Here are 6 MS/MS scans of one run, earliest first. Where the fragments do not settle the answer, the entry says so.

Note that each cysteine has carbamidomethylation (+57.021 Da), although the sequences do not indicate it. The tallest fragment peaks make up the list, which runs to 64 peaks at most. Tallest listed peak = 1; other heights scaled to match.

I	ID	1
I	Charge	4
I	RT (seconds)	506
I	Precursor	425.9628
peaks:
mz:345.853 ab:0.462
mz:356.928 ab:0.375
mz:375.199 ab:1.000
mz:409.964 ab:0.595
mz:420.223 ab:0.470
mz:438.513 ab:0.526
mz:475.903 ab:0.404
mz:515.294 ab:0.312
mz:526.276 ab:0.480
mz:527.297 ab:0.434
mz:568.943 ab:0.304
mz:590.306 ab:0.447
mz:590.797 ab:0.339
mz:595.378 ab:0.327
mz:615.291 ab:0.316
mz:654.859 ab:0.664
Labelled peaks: 375.199 [y3], 409.964 [precursor-64^4], 526.276 [b9^2], 590.306 [b11^2]
Interpretation: VLHHDLHAQAGM[Oxidation]AER
Assignment confidence: 0.60
Alternative assignments: something else 0.40

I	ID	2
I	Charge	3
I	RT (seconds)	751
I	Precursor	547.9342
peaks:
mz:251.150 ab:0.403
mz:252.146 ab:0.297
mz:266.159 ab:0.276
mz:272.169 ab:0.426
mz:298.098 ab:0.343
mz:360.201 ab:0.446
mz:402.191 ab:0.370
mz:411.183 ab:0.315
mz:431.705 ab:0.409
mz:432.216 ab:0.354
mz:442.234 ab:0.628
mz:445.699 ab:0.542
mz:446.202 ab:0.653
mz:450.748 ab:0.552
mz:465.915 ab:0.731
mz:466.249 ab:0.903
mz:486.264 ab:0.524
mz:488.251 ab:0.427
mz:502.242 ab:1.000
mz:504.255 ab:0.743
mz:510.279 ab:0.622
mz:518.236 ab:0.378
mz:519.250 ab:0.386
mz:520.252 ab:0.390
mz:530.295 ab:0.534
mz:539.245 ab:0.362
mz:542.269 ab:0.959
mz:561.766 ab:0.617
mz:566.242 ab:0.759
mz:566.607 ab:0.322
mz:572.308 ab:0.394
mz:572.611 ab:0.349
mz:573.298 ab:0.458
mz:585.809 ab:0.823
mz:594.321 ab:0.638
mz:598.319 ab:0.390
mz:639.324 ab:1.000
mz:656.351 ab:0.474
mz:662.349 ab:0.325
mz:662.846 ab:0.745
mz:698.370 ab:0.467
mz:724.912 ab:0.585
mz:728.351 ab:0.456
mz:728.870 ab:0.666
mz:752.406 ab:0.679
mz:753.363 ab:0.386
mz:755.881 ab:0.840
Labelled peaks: 272.169 [y2], 442.234 [y11^3], 445.699 [b8^2], 465.915 [y12^3], 466.249 [y12^3 13C], 502.242 [b9^2], 504.255 [y13^3], 510.279 [y4], 530.295 [y9^2], 542.269 [precursor-17^3], 585.809 [y10-17^2], 594.321 [y10^2], 639.324 [y5], 662.846 [y11^2], 698.370 [y12^2], 752.406 [y6], 755.881 [y13^2]
Interpretation: MDAHQGLHIETHPR
Assignment confidence: 0.99

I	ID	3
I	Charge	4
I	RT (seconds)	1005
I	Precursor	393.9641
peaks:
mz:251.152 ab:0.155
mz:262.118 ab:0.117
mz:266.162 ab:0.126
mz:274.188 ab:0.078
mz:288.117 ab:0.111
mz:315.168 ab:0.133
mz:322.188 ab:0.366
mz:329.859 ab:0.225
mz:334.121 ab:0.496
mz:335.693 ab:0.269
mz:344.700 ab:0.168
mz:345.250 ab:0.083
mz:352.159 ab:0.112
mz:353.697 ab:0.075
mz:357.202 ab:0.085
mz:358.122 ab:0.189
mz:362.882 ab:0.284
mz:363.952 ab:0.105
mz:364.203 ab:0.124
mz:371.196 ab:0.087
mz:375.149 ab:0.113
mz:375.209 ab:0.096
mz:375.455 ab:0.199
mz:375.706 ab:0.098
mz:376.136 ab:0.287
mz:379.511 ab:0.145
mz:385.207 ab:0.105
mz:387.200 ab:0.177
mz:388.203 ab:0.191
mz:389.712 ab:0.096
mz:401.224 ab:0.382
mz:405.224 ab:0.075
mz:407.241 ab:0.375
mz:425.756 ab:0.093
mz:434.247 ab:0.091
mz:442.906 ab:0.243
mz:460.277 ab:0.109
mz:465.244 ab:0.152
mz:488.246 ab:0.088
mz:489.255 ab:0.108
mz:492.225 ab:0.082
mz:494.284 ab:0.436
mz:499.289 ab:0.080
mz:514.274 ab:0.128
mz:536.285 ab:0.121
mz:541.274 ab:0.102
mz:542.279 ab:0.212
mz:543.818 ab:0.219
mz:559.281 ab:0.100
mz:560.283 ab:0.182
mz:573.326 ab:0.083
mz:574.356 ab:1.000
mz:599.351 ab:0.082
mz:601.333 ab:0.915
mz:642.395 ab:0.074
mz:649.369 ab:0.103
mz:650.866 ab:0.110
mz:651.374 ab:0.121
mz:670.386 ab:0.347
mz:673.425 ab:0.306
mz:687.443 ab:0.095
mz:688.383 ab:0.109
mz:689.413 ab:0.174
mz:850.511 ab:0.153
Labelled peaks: 315.168 [internal-NTV], 329.859 [y8^3], 345.250 [y3], 352.159 [internal-DVH], 362.882 [y9^3], 389.712 [precursor-17^4], 401.224 [y10^3], 425.756 [y7^2], 434.247 [y11^3], 460.277 [y4], 494.284 [y8^2], 543.818 [y9^2], 601.333 [y10^2], 650.866 [y11^2], 687.443 [y6], 850.511 [y7]
Interpretation: GNTVDVHYKVDVVK
Assignment confidence: 0.99
Probably mixed in: HVIGPIATPDR/3 at m/z 392.56, with 387.200 [y3], 407.241 [b4], 488.246 [y4], 559.281 [y5]

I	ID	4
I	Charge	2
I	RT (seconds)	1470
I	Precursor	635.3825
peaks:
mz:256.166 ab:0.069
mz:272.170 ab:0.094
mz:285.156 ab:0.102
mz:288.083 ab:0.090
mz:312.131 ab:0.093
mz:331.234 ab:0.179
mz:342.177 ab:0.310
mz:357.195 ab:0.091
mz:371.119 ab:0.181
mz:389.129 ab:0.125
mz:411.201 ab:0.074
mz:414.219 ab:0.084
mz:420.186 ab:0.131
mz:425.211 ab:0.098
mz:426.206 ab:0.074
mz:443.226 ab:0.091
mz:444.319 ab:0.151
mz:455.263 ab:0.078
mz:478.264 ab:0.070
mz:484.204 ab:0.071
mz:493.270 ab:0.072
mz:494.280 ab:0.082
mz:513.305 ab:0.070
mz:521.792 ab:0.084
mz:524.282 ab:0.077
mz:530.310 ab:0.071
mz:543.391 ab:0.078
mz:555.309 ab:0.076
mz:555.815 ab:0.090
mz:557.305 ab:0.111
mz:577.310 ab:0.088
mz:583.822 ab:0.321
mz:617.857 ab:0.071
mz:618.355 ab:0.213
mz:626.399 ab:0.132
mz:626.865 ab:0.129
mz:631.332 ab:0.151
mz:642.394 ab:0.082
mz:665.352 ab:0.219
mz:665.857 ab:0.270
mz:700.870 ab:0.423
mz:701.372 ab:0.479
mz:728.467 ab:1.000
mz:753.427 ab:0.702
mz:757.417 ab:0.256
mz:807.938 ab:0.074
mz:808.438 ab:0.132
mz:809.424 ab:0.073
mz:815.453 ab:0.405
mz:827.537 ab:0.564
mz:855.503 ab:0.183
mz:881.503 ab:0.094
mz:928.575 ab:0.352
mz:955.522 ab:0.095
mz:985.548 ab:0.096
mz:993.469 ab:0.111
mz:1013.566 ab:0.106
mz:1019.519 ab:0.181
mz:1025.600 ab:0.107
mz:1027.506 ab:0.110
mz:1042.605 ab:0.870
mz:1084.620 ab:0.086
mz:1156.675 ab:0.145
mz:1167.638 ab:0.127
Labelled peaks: 285.156 [internal-VGQ], 331.234 [y3], 342.177 [b3], 425.211 [b4-18], 426.206 [b4-17], 443.226 [b4], 444.319 [y4], 513.305 [y10-17^2], 524.282 [b5-18], 543.391 [y5], 626.865 [precursor-17^2], 728.467 [y7], 808.438 [b8-18], 809.424 [b8-17], 827.537 [y8], 928.575 [y9], 1025.600 [y10-17], 1156.675 [y11]
Interpretation: INNTVGQVLLAK
Assignment confidence: 0.99
Probably mixed in: ALASAGTAGALLPR/2 at m/z 634.87, with 256.166 [b3], 272.170 [y2], 626.399 [y6], 855.503 [y9], 1084.620 [y12]

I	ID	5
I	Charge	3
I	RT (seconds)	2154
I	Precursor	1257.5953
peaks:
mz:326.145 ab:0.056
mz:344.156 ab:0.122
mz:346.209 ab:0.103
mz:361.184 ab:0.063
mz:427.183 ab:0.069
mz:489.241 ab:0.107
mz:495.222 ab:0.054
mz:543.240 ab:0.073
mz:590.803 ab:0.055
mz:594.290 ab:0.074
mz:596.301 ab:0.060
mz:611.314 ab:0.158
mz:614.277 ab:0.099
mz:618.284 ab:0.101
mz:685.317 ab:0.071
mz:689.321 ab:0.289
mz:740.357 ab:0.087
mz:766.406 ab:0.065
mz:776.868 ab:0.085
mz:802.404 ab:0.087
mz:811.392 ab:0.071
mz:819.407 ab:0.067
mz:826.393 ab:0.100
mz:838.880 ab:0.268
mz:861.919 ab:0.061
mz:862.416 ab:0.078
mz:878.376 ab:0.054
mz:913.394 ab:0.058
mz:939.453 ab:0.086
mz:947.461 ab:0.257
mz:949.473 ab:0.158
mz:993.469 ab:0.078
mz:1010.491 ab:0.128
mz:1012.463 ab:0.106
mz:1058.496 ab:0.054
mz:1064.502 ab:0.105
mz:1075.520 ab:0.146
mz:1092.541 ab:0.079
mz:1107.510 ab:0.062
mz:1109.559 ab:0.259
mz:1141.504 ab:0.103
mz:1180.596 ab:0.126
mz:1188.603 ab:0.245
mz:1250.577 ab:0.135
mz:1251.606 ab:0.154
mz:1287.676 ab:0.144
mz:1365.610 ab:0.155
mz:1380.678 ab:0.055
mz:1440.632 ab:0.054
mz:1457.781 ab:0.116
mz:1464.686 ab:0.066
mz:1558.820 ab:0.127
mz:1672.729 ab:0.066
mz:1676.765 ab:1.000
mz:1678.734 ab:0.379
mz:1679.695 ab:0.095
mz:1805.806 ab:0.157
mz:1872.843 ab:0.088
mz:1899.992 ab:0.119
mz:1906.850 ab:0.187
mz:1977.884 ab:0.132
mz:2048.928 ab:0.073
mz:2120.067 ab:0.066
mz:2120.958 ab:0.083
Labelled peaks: 326.145 [b3-18], 344.156 [b3], 361.184 [y3], 427.183 [internal-PDVD], 489.241 [y4], 495.222 [b5-17], 594.290 [b6-17], 596.301 [internal-PAVEAQ], 611.314 [b6], 618.284 [y5], 689.321 [y6], 740.357 [b7], 802.404 [y7], 811.392 [b8], 838.880 [y14^2], 939.453 [b9], 949.473 [y8], 993.469 [b10-17], 1010.491 [b10], 1064.502 [y9], 1092.541 [b11-17], 1109.559 [b11], 1180.596 [b12], 1250.577 [y10], 1365.610 [y11], 1380.678 [b14], 1464.686 [y12], 1676.765 [y14], 1805.806 [y15], 1906.850 [y16], 1977.884 [y17], 2048.928 [y18]
Interpretation: QSQPAVEAQAVAAEDGVAAATEPDVDWDFIAEQEGR
Assignment confidence: 0.90

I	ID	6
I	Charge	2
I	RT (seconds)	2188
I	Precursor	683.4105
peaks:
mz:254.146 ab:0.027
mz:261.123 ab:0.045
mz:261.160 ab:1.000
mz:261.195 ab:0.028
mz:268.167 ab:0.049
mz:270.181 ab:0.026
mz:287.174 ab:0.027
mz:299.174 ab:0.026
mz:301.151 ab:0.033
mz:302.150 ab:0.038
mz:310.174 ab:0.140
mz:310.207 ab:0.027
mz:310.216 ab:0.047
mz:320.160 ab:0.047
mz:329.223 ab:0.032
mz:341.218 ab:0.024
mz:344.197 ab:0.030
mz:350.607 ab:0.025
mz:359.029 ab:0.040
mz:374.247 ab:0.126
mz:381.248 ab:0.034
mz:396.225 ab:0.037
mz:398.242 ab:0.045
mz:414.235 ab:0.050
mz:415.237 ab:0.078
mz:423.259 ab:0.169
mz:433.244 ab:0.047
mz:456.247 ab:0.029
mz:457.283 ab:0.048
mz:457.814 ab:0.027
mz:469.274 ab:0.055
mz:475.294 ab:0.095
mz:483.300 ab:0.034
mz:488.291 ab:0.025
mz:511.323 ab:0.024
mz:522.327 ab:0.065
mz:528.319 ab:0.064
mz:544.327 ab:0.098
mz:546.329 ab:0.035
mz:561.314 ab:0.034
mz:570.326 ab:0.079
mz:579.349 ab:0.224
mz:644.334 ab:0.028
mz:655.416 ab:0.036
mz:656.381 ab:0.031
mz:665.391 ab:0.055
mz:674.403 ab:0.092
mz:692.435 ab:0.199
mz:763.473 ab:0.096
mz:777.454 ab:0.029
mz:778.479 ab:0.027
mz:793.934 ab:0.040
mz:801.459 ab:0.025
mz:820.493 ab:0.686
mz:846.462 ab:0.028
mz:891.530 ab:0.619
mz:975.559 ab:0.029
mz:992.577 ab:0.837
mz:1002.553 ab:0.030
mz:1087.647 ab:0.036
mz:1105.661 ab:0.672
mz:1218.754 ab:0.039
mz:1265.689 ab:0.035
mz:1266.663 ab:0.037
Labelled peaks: 261.160 [b2], 270.181 [internal-IGV], 301.151 [internal-TAGA], 310.174 [y2], 341.218 [internal-AIGV], 374.247 [b3], 423.259 [y3], 433.244 [internal-GVLY], 457.283 [b4-18], 475.294 [b4], 522.327 [y4], 528.319 [b5-18], 544.327 [y11-18^2], 546.329 [b5], 579.349 [y5], 656.381 [b7-18], 674.403 [precursor-18^2], 692.435 [y6], 763.473 [y7], 820.493 [y8], 891.530 [y9], 975.559 [y10-17], 992.577 [y10], 1087.647 [y11-18], 1105.661 [y11], 1218.754 [y12]
Interpretation: FLLTAGAIGVLYK
Assignment confidence: 0.99

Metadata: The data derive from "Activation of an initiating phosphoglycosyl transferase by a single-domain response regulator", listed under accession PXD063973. The sample under study is from Myxococcus xanthus DK 1622. Proteolytic enzyme: trypsin. Run on Orbitrap Exploris 480, fragmented with HCD.